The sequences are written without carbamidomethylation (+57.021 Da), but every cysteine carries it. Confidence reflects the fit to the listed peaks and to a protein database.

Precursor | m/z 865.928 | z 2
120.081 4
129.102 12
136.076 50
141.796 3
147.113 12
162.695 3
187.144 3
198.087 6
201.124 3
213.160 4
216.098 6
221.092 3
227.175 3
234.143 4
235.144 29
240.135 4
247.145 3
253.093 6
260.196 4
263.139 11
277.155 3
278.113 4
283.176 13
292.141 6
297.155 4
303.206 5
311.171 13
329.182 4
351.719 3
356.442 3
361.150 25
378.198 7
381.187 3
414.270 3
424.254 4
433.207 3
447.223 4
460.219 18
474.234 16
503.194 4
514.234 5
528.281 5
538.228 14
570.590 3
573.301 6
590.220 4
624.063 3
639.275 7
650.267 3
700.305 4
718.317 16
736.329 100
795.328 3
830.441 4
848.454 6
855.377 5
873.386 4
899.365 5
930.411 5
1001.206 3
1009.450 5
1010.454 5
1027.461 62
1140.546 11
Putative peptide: VYGGTILPGHPTCGSSK, probability 99%
Elemental formula: C75H119N21O24S | Backbone bonds with an ion: 11 of 16 | Protein match: Dihydroxy-acid dehydratase, mitochondrial (ILV3, P39522) | Protein positions: 164-180 | Species: Saccharomyces cerevisiae | Precursor neutral mass: 1729.841 Da | Specificity: one end was not made by the enzyme | Residues the ladder does not order: V1-Y2, G3-I6, G14-S15
Assigned peaks:
120.081 4 unknown
129.102 12 y(1)-H2O
136.076 50 imm. Y
141.796 3 unknown
147.113 12 y(1)
162.695 3 unknown
187.144 3 unknown
198.087 6 int. GGT-H2O
201.124 3 unknown
213.160 4 unknown
216.098 6 int. GGT
221.092 3 int. YG
227.175 3 int. IL
234.143 4 y(2)
235.144 29 a(2)
240.135 4 unknown
247.145 3 unknown
253.093 6 unknown
260.196 4 unknown
263.139 11 b(2)
277.155 3 unknown
278.113 4 int. YGG
283.176 13 unknown
292.141 6 int. PGH
297.155 4 unknown
303.206 5 unknown
311.171 13 unknown
329.182 4 int. GGTI
351.719 3 unknown
356.442 3 unknown
361.150 25 unknown
378.198 7 y(4)
381.187 3 unknown
414.270 3 unknown
424.254 4 unknown
433.207 3 unknown
447.223 4 unknown
460.219 18 b(5)-H2O
474.234 16 unknown
503.194 4 int. PTCGS
514.234 5 y(10)++
528.281 5 unknown
538.228 14 y(5)
570.590 3 unknown
573.301 6 b(6)-H2O
590.220 4 int. PTCGSS
624.063 3 unknown
639.275 7 y(6)
650.267 3 int. PGHPTC
700.305 4 unknown
718.317 16 y(7)-H2O
736.329 100 y(7)
795.328 3 unknown
830.441 4 unknown
848.454 6 unknown
855.377 5 y(8)-H2O
873.386 4 y(8)
899.365 5 unknown
930.411 5 y(9)
1001.206 3 unknown
1009.450 5 y(10)-H2O
1010.454 5 y(10)-H2O 13C
1027.461 62 y(10)
1140.546 11 y(11)

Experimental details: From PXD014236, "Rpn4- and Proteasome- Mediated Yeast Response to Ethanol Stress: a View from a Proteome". Source organism: Saccharomyces cerevisiae. Baker's yeast strains (wild type, RPN4 deletion, and reduced-proteasome PRE1 promoter mutant) were exposed briefly to ethanol. The proteomes were compared to see how the ubiquitin-proteasome system and Rpn4 shape the ethanol stress response. The sample: medium: YPD. Proteolysis was carried out with trypsin. Spectra from Q Exactive HF.